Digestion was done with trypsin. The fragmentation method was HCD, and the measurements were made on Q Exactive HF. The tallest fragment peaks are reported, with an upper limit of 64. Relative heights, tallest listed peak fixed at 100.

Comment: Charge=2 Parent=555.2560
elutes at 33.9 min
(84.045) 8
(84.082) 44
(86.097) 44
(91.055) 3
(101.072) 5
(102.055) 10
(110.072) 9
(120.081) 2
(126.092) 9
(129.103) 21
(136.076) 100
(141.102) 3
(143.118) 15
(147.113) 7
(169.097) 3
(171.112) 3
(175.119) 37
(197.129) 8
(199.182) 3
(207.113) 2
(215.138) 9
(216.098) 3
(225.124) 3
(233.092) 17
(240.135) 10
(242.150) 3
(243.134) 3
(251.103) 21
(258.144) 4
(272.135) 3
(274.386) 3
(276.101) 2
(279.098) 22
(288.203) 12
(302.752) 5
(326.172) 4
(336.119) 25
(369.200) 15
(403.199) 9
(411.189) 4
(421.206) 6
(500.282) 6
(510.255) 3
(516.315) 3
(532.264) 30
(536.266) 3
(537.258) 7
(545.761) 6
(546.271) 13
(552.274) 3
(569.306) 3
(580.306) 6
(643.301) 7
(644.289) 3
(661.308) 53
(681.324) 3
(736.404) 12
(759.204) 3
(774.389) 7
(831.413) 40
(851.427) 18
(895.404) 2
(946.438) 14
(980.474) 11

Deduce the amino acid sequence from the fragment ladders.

Precursor m/z = 555.2560, charge = 2+, neutral mass = 1108.497 Da.

Reading from the C-terminal end, the y series starts at water plus a proton (19.018):
y1 175.119: +156.101 = R
y3 369.200: +194.081 = possibly G + H (order not shown)
y4 532.264: +163.064 = Y
y5 661.308: +129.044 = E
y6 774.389: +113.081 = L/I
y7 831.413: +57.024 = G
y8 946.438: +115.025 = D
Remainder from the last y ion to MH+: 163.07 = Y

b ions in order from the N-terminus, measured from a proton (1.007):
b2 279.098: +278.091 = possibly D + Y, or F + M, or M + M(+15.99) (order not shown)
b3 336.119: +57.021 = G

Together the steps give YDGLEY(194.081 Da)R, with each open stretch written as its mass. Read L as L or I.

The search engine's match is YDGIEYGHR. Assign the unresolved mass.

Gap 194.081 -> GH (194.080)
Whole peptide: calculated 1108.494 Da, measured 1108.497.

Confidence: 0.99
Fragment matches: imm E-H2O at 84.05 | imm L/I at 86.10 | imm E at 102.06 | imm H at 110.07 | imm Y at 136.08 | internal GI-CO at 143.12 | internal GI at 171.11 | y1 at 175.12 | internal IE-CO at 215.14 | internal IE-H2O at 225.12 | internal IE at 243.13 | a2 at 251.10 | b2 at 279.10 | b3 at 336.12 | y3 at 369.20 | y4 at 532.26 | y5-H2O at 643.30 | y5 at 661.31 | y6 at 774.39 | y7 at 831.41 | y8 at 946.44